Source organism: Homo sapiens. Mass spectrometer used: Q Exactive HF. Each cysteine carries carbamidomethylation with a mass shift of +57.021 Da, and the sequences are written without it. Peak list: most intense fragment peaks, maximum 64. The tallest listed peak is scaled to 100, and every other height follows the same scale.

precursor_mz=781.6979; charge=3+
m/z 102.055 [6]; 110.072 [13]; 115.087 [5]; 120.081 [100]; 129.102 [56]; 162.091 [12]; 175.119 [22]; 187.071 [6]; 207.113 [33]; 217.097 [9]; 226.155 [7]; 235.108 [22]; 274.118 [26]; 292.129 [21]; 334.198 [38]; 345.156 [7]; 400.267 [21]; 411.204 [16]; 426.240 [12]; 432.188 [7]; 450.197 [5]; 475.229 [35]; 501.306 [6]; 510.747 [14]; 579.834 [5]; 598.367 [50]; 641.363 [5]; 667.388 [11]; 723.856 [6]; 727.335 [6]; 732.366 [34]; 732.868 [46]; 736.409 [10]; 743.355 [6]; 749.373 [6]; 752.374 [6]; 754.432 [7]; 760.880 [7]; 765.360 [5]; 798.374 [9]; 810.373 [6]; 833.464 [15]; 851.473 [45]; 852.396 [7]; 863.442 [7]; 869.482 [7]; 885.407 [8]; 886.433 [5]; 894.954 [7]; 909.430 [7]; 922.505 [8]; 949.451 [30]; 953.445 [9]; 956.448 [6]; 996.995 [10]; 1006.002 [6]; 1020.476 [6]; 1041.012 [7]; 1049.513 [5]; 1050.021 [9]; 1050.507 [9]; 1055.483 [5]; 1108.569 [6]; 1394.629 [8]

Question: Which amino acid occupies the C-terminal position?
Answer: The residue is arginine (R).

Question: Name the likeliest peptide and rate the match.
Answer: FSGFSAKPNNSGEAPSS(+79.97)PTPKR 98%

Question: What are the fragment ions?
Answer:
175.119 y(1)
400.267 y(3)
598.367 y(5)
765.360 y(6)
852.396 y(7)
949.451 y(8)
475.229 y(8)++
510.747 y(9)++
909.430 y(17)++
235.108 b(2)
292.129 b(3)
1050.507 b(10)
1394.629 b(14)
667.388 y(6)-H3PO4
334.198 y(6)-H3PO4++
851.473 y(8)-H3PO4
426.240 y(8)-H3PO4++
922.505 y(9)-H3PO4
1108.569 y(11)-H3PO4
760.880 y(15)-H3PO4++
1006.002 y(20)-H3PO4++
1049.513 y(21)-H3PO4++
217.097 b(2)-H2O
274.118 b(3)-H2O
207.113 a(2)
187.071 internal-GE
226.155 internal-KP
102.055 imm(E)
120.081 imm(F)
1050.021 y(21)-H3PO4++ isotope

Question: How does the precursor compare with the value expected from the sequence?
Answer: Calculated m/z 781.6970 implies an error of +1.1 ppm.

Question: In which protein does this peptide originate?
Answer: DNA ligase 3 (LIG3, P49916), residues 226 to 247.

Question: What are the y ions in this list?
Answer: y1, y3, y5, y6, y7, y8, y9 and y17.

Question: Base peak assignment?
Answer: What appears at m/z 120.081 is imm(F), namely the immonium ion of phenylalanine.